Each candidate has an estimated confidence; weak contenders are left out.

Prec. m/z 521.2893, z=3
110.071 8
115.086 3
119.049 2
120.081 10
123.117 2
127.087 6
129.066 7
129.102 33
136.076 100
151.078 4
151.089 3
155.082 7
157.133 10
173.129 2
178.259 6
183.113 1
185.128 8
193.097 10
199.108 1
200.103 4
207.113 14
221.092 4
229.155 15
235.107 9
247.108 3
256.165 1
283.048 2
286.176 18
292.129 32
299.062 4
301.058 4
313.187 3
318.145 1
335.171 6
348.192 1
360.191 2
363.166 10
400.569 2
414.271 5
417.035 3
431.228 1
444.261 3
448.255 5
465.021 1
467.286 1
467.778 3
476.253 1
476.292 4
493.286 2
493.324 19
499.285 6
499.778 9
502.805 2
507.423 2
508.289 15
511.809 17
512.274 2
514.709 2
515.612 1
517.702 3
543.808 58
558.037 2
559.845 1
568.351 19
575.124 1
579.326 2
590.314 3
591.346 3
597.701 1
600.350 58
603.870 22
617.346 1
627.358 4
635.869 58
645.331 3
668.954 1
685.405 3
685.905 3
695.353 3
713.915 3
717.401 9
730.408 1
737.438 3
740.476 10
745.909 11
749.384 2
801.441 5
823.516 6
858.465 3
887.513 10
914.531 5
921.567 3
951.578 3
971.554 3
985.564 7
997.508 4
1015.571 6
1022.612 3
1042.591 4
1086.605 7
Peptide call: AGYALAQM(ox)GRLKGPL (very high)
Molecular formula: C69H116N20O19S
Theoretical neutral mass: 1560.8446 Da
Precursor mass error: +0.9 ppm
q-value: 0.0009
Order not fixed by the main ion series: G9-L11, P14-L15
Ions assigned: 229.155 (y2) | 286.176 (y3) | 414.271 (y4) | 740.476 (y7) | 887.513 (y8) | 444.261 (y8++) | 1015.571 (y9) | 508.289 (y9++) | 1086.605 (y10) | 543.808 (y10++) | 600.350 (y11++) | 635.869 (y12++) | 717.401 (y13++) | 745.909 (y14++) | 129.066 (b2) | 292.129 (b3) | 363.166 (b4) | 476.253 (b5) | 823.516 (y8-CH4SO) | 951.578 (y9-CH4SO) | 476.292 (y9-CH4SO++) | 499.778 (y9-NH3++) | 1022.612 (y10-CH4SO) | 511.809 (y10-CH4SO++) | 568.351 (y11-CH4SO++) | 603.870 (y12-CH4SO++) | 627.358 (y12-NH3++) | 685.405 (y13-CH4SO++) | 713.915 (y14-CH4SO++) | 335.171 (a4) | 448.255 (a5) | 515.612 (precursor-NH3+++) | 127.087 (int(GP-CO)) | 155.082 (int(GP)) | 157.133 (int(AL-CO)) | 185.128 (int(AL)) | 193.097 (int(GY-CO)) | 200.103 (int(AQ)) | 207.113 (int(YA-CO)) | 221.092 (int(GY)) | 235.107 (int(YA)) | 256.165 (int(ALA)) | 313.187 (int(LAQ)) | 348.192 (int(YAL)) | 136.076 (imm(Y)) | 685.905 (y13-CH4SO++ isotope)

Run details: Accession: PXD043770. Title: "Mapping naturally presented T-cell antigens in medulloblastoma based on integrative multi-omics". The sample derives from Homo sapiens. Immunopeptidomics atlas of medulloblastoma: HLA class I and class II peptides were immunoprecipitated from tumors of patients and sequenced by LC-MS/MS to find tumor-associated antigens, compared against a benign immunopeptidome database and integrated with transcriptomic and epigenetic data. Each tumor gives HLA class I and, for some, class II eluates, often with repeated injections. No protease digestion was performed before the peptides were measured. How were the spectra acquired? On Orbitrap Fusion Lumos, using HCD.